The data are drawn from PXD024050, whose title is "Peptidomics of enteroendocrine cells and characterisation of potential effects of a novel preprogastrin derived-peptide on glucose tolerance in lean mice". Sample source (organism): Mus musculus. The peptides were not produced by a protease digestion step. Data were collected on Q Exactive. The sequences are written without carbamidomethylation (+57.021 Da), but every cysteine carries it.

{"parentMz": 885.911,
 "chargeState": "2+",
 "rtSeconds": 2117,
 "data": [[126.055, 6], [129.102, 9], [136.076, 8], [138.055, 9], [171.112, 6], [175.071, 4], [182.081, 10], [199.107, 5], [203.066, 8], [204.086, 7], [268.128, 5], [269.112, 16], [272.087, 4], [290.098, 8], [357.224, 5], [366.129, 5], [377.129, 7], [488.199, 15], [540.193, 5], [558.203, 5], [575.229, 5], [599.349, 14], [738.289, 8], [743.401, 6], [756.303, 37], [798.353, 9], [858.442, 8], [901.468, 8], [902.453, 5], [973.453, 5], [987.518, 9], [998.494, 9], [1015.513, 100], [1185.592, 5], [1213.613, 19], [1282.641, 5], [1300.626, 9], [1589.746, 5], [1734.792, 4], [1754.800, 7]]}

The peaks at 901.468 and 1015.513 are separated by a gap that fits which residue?
The spacing of 114.045 matches asparagine (N), whose residue mass is 114.043.

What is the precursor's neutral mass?
1769.807 Da. Working: subtract the proton mass 1.00728 from the m/z, then multiply by 2.

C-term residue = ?
Tyrosine, written Y.

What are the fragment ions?
182.081 (y1) | 269.112 (y2) | 558.203 (y5) | 756.303 (y7) | 357.224 (b3) | 599.349 (b5) | 743.401 (b7) | 901.468 (b9) | 1015.513 (b10) | 1213.613 (b12) | 1589.746 (b16) | 366.129 (y3-H2O) | 540.193 (y5-H2O) | 738.289 (y7-H2O) | 998.494 (b10-NH3) | 1282.641 (b13-H2O) | 987.518 (a10) | 171.112 (int(PT-CO)) | 175.071 (int(SS)) | 199.107 (int(PT)) | 203.066 (int(SD)) | 272.087 (int(SSD-H2O)) | 290.098 (int(SSD)) | 377.129 (int(SSDS)) | 488.199 (int(PTSSD)) | 575.229 (int(PTSSDS)) | 136.076 (Y immonium)

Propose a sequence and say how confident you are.
LSRLESGGTNPTSSDSY
Assignment confidence: almost certain

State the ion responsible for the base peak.
m/z: 1015.513 | Ion: b10 | Description: the first 10 residues (LSRLESGGTN), charge 1+

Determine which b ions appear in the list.
b3, b5, b7, b9, b10, b12 and b16.

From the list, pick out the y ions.
y1, y2, y5 and y7.